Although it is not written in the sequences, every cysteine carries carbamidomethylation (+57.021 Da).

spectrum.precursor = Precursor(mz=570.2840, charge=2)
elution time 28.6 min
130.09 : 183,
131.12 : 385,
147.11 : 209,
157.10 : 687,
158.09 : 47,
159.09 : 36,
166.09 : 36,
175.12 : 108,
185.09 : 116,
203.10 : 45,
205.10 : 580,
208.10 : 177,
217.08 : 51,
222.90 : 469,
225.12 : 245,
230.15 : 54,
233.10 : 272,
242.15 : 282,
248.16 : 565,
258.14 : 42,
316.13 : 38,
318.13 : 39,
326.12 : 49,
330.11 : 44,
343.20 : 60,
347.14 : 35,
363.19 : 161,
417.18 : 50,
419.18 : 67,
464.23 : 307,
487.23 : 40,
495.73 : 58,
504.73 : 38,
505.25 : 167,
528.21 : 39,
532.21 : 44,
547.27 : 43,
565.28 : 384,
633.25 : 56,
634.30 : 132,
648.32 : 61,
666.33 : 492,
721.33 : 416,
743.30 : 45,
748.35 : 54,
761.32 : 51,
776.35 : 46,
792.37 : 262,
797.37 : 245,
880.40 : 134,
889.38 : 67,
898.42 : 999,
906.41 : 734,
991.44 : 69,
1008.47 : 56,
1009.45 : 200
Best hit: IQTMTTTDTK, probability 99%
Share of listed intensity explained: 49% | Cleavages seen: 8 of 9 | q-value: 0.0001 | Protein: 4-hydroxy-3-methylbut-2-en-1-yl diphosphate synthase (ferredoxin), chloroplastic (KK1_038311, A0A151RCK5) | Residues: 105-114 | Species: Cajanus cajan | Stretches of unproven order: I1-Q2
Fragment annotation:
mz,ion
130.09,y1-NH3
147.11,y1
185.09,int TT-H2O
203.10,int TT
217.08,int TD
225.12,b2-NH3
230.15,y2-H2O
242.15,b2
248.16,y2
318.13,int TTD
343.20,b3
363.19,y3
419.18,int TTTD
464.23,y4
504.73,y9-H2O^2
547.27,y5-H2O
565.28,y5
648.32,y6-H2O
666.33,y6
797.37,y7
880.40,y8-H2O
898.42,y8
1008.47,y9-H2O
1009.45,y9-NH3
Looks chimeric with: TMNASECVAR (2+), giving y1 175.12, b2 233.10, b3 347.14, y4 505.25, y5 634.30, y6 721.33, y7 792.37, y8 906.41

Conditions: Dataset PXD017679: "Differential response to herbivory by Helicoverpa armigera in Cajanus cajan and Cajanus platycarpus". In terms of species, the sample is from Cajanus cajan. Experimental condition: material: leaf. The enzyme used for digestion was trypsin. Data acquired on Q Exactive HF.